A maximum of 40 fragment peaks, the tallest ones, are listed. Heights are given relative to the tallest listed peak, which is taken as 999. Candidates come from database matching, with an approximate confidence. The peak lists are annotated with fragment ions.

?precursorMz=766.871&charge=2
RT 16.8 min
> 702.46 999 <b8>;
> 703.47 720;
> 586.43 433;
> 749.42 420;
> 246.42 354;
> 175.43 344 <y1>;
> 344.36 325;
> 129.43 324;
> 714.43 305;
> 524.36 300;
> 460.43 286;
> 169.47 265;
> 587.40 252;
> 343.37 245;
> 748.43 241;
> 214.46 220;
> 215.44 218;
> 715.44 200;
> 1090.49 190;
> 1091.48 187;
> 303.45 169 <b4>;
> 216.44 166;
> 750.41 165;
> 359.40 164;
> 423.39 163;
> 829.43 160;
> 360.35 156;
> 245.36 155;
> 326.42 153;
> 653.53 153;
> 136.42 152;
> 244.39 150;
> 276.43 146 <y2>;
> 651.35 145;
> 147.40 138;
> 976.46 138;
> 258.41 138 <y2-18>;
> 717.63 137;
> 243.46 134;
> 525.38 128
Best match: GGTSREGGQTAPASTR, probable
PTMs: none; Formula: C59H101N23O25; Monoisotopic mass: 1531.7339 Da; Bond coverage: 4 of 15; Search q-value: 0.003; Protein: Gelsolin (GSN, Q3SX14); Protein's organism: Bos taurus; Order not shown by the fragments: G1-S4, R5-G8, Q9-S14

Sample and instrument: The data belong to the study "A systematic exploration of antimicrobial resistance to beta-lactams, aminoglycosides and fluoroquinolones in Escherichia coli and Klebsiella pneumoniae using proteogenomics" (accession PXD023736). Organism of origin: Escherichia coli. The peptides come from proteins digested with trypsin. Acquisition: HCD on Orbitrap Fusion Lumos. Fragment m/z values are accurate only to about 0.5.